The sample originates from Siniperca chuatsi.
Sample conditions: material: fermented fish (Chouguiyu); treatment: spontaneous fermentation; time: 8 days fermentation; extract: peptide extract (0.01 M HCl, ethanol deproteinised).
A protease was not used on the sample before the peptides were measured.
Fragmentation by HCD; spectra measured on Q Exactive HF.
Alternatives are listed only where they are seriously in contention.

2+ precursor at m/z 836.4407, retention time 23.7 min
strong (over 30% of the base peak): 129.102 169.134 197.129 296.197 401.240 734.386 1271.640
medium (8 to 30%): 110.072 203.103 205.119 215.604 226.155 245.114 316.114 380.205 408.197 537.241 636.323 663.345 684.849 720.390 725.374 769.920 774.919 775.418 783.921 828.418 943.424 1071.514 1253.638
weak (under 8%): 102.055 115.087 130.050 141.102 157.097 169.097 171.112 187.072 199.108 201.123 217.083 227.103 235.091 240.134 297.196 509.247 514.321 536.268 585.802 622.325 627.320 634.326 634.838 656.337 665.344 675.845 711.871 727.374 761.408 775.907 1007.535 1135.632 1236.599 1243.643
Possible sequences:
1. GVNHEKYDKSLPVVS: 99%
Mods: none; Cleavages seen: 11 of 14; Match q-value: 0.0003; Source protein: Glyceraldehyde-3-phosphate dehydrogenase (D7RF66); Residues: 132-146; Order not shown by the fragments: G1-V2, N3-H4, Y7-D8
Explained peaks: 102.055 -> imm(E) | 110.072 -> imm(H) | 129.102 -> a2 | 157.097 -> b2 | 169.134 -> internal PV-CO | 197.129 -> internal PV | 201.123 -> internal SL | 205.119 -> y2 | 296.197 -> internal PVV | 380.205 -> a4 | 401.240 -> y4 | 408.197 -> b4 | 509.247 -> a5 | 514.321 -> y5 | 536.268 -> b9 2+ | 537.241 -> b5 | 627.320 -> b11-H2O 2+ | 636.323 -> b11 2+ | 665.344 -> b6 | 675.845 -> b12-H2O 2+ | 684.849 -> b12 2+ | 725.374 -> b13-H2O 2+ | 734.386 -> b13 2+ | 774.919 -> b14-H2O 2+ | 775.418 -> b14-NH3 2+ | 783.921 -> b14 2+ | 943.424 -> b8 | 1007.535 -> y9 | 1071.514 -> b9 | 1135.632 -> y10 | 1243.643 -> a11 | 1253.638 -> b11-H2O | 1271.640 -> b11